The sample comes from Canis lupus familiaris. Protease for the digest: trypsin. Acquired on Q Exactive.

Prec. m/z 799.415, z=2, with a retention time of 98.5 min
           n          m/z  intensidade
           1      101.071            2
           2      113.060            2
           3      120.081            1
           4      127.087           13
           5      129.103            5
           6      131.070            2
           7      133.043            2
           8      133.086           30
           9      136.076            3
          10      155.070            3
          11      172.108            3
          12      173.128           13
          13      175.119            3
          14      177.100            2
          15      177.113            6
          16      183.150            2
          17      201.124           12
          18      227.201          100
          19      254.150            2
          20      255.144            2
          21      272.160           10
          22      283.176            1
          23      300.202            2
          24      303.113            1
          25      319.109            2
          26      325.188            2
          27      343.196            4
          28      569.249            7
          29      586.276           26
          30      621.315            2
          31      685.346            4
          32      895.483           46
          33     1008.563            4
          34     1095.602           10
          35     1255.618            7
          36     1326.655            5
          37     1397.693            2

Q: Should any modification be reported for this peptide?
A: Affirmative: carbamidomethylation on C5 and carbamidomethylation on C14.

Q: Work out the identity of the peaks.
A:
y1 +R	175.119
y5	586.276
y6 +V	685.346
y8 +PI	895.483
y9 +L	1008.563
y10 +S	1095.602
y11 +C(cam)	1255.618
y12 +A	1326.655
y13 +A	1397.693
b2 +TV	201.124
b3 +A	272.160
b4 +A	343.196
y5-NH3	569.249
b3-H2O	254.150
b4-H2O	325.188
a2	173.128
int(AAC(cam))	303.113
int(AC(cam)S)	319.109
Imm-C(cam)	133.043

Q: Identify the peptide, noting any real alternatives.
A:
* TVAAC(cam)SLPIVPGPC(cam)R [99%]

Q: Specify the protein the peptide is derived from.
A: Protein AMBP (AMBP, A0A8I3RV60), residues 283 to 297.